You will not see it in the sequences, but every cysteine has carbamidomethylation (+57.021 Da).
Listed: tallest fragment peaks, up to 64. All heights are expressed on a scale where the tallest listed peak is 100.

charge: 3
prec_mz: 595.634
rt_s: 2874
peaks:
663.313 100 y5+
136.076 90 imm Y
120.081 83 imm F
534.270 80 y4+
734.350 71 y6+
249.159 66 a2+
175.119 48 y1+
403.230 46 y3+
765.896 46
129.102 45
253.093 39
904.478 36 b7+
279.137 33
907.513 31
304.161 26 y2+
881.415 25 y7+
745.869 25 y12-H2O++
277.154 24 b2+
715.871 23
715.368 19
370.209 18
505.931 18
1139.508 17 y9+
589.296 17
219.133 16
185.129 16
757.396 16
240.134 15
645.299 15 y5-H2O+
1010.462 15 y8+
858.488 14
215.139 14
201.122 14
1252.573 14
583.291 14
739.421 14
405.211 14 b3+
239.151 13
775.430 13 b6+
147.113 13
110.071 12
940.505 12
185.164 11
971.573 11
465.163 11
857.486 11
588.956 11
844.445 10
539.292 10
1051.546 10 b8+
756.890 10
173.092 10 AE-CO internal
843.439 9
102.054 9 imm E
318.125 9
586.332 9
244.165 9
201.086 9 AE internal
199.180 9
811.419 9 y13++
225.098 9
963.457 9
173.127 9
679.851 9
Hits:
1. YLQKIEEFAEMVER, secure
Modified residues: none
Calculated mass: 1783.8815 Da
Explained intensity: 56%
Bond coverage: 12 of 13
Neutral mass: 1783.880 Da

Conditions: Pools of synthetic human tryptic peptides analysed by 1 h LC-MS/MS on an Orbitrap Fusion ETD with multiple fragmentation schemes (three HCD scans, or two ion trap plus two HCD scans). Recorded for this sample: run type: standard. Precursor fragmentation: HCD. Source: synthetic peptides.